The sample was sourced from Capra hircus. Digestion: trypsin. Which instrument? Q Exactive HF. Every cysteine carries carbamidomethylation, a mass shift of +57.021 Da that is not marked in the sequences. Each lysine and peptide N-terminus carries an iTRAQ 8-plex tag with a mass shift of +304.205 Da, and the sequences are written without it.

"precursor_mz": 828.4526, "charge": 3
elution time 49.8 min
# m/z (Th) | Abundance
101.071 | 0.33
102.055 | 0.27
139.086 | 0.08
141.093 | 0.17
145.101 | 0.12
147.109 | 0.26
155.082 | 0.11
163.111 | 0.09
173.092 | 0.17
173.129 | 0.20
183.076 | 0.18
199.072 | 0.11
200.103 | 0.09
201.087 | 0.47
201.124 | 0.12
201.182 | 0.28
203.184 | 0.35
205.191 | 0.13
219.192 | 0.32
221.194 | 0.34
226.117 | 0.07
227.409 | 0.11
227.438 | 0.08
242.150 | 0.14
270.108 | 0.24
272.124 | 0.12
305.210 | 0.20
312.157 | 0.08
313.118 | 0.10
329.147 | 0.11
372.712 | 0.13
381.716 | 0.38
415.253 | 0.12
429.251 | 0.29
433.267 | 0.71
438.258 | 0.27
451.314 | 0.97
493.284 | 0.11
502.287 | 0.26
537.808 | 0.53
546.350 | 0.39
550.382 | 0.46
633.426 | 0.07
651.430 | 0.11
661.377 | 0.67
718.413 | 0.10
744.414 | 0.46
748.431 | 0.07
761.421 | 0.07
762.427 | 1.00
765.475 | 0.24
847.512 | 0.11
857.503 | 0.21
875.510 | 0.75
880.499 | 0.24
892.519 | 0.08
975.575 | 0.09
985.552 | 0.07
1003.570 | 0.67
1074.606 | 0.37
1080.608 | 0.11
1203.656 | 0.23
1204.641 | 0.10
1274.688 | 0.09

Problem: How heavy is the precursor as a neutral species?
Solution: Taking the proton mass 1.00728 off the m/z and then multiplying by 3 gives 2482.336 Da.

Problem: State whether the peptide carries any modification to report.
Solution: None to report.

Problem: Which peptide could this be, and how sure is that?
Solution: QLDTLQAEAESLDNTVK
Match probability: 99%

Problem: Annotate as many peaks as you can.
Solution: 101.071: imm. Q, 102.055: imm. E, 173.092: int. AE-CO, 173.129: int. SL-CO, 183.076: int. AE-H2O, 200.103: int. QA, 201.087: int. AE, 201.124: int. SL, 242.150: int. LQ, 272.124: int. AEA, 305.210: intact tag, 329.147: int. QAE, 433.267: b1, 451.314: y1, 546.350: b2, 550.382: y2, 633.426: y3-H2O, 651.430: y3, 661.377: b3, 744.414: b4-H2O, 762.427: b4, 765.475: y4, 847.512: a5, 857.503: b5-H2O, 875.510: b5, 880.499: y5, 975.575: y6-H2O, 985.552: b6-H2O, 1003.570: b6, 1074.606: b7, 1080.608: y7, 1203.656: b8, 1274.688: b9

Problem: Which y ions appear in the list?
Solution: y1, y2, y3, y4, y5 and y7.

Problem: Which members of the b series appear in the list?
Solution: b1, b2, b3, b4, b5, b6, b7, b8 and b9.

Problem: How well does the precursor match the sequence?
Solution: Theoretical m/z 828.4532; mass error -0.7 ppm.

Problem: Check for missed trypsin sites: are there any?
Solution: Missed sites: 0.